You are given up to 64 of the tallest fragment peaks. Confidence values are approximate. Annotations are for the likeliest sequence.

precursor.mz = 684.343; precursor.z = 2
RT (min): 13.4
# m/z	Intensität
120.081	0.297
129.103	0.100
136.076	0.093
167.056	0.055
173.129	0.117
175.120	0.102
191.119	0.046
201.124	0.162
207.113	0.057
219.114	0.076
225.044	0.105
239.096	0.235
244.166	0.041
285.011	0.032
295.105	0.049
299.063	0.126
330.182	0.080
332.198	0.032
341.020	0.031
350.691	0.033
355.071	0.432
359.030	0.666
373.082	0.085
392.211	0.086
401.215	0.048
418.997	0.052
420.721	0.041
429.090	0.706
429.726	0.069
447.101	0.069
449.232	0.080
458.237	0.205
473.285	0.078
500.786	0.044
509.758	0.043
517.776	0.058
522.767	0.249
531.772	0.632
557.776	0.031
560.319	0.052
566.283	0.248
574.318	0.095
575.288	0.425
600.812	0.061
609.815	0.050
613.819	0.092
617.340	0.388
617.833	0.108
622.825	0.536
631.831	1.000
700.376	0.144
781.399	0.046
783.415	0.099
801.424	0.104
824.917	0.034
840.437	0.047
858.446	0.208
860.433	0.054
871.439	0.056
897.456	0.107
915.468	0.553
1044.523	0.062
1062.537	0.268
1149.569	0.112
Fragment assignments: y1 = 175.120, y4 = 473.285, y5 = 560.319, y6 = 617.340, b2 = 201.124, b3-H2O = 330.182, a2 = 173.129, Imm-F = 120.081
Leading candidate: LSFGGTM(cam)GSNALR - unlikely
Neutral mass: 1366.671 Da

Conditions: Species of origin: Sus scrofa domesticus. IPEC-J2 cells transfected with Flag-BIRC6-236aa for 48 h, then infected with TGEV at 1 MOI for 12 h. Lysates immunoprecipitated with anti-Flag or IgG on protein A/G agarose, run on SDS-PAGE, trypsin digested, nanoLC-MS/MS on Orbitrap (DDA). Recorded for this sample: strain: IPEC-J2; material: cells; genotype: overexpression of Flag-BIRC6-236aa; treatment: TGEV infection; dose: 1 MOI; time: 12 h after infection; extract: anti-Flag immunoprecipitate. Peptides were generated by digestion with trypsin. The fragmentation method was HCD, and the measurements were made on Orbitrap Fusion Lumos.